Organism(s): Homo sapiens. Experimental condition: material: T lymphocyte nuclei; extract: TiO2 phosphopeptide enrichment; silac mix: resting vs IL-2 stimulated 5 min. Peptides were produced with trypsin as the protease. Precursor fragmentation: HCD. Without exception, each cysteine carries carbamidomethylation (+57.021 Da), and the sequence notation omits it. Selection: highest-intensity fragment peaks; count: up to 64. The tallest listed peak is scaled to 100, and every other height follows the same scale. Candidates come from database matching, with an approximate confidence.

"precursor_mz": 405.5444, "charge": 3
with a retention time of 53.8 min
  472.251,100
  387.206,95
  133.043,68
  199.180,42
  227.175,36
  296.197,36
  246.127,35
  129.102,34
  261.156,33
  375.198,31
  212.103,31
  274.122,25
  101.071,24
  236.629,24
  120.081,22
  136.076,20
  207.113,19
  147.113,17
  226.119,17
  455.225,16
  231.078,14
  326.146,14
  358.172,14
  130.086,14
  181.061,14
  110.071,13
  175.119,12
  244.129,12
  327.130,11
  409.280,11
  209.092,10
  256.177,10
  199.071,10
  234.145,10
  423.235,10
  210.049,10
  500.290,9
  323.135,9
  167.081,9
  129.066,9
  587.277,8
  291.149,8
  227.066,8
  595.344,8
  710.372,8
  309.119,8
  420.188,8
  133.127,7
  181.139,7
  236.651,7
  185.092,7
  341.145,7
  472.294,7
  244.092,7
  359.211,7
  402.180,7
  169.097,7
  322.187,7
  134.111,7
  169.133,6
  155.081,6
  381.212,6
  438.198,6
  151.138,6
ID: LLCLQDPNNK, probability 99%
PTMs: only the fixed ones | Theoretical neutral mass: 1213.6125 Da | Matched intensity: 65% | Protein's organism: Homo sapiens | Observed mass: 1213.611 Da | Order taken from the database: none
Peak labels: {"y1+": 147.113, "y2+": 261.156, "y3+": 375.198, "y4+": 472.251, "y4++": 236.629, "y5+": 587.277, "y6++": 358.172, "b2+": 227.175, "b3+": 387.206, "b4+": 500.290, "y1-H2O+": 129.102, "y1-NH3+": 130.086, "y2-NH3+": 244.129, "y4-NH3+": 455.225, "a2+": 199.180, "a3+": 359.211, "a4+": 472.294, "int. PN": 212.103, "int. QD": 244.092, "int. LC-CO": 246.127, "int. LC": 274.122, "int. PNN": 326.146, "int. DPN": 327.130, "int. QDP": 341.145, "int. CLQ": 402.180, "immonium Q": 101.071, "immonium C(cam)": 133.043}